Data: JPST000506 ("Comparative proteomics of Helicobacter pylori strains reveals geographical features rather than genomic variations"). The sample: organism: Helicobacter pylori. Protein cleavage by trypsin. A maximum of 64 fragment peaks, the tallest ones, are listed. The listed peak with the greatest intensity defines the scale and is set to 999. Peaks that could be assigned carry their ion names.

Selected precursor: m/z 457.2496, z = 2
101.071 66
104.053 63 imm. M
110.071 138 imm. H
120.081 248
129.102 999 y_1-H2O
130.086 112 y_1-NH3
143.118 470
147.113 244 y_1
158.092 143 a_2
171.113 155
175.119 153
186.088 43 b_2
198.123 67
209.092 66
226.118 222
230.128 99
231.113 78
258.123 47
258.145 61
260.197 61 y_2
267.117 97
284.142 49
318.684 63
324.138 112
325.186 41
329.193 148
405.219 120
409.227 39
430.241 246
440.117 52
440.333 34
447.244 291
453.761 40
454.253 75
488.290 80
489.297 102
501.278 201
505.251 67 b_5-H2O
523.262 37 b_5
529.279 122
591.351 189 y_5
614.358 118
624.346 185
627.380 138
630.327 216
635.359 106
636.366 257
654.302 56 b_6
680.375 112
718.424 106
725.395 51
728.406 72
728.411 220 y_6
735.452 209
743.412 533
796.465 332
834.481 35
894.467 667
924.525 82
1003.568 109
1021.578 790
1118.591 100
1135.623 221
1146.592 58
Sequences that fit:
1) NAHSLMIK (confidence 0.90)
Modified residues: none
Molecular formula: C39H68N12O11S
Mass error: -0.5 ppm
Intensity explained: 23%
Bonds covered: 5 of 7
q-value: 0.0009
Order not fixed by the main ion series: N1-A2, S4-L5